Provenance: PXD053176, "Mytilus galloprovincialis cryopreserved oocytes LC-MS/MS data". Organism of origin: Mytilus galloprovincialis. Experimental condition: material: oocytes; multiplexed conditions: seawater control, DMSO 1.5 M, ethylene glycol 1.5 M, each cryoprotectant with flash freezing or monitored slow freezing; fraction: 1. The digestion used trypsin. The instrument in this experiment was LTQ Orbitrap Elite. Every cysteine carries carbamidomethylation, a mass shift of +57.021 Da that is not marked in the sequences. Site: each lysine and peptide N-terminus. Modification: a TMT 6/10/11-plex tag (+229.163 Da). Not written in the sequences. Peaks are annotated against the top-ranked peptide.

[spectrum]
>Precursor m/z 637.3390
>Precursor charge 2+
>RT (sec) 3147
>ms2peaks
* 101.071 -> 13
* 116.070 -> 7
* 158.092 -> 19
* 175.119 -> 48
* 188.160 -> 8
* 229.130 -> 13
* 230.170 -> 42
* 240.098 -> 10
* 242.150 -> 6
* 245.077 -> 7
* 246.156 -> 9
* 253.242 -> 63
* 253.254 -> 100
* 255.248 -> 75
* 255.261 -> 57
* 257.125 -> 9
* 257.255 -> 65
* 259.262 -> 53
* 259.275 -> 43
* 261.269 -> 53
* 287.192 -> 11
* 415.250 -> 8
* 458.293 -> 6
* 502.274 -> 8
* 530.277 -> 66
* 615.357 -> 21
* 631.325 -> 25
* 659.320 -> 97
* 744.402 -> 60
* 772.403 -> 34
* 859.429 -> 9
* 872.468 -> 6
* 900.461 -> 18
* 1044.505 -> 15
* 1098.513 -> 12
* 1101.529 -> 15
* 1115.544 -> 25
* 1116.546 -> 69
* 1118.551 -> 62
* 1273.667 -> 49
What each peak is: 175.119 y1, 246.156 y2, 502.274 y4, 615.357 y5, 744.402 y6, 859.429 y7, 287.192 b1, 415.250 b2, 530.277 b3, 659.320 b4, 772.403 b5, 900.461 b6, 158.092 y1-NH3, 229.130 y2-NH3, 631.325 a4, 872.468 a6, 1273.667 precursor, 101.071 imm(Q), 230.170 whole tag
Putative peptide: GQDEIQQAR, high
Theoretical neutral mass: 1272.6625 Da
Error: +0.7 ppm
Bonds covered: 8 of 8
Precursor neutral mass: 1272.663 Da
Order not fixed by the main ion series: none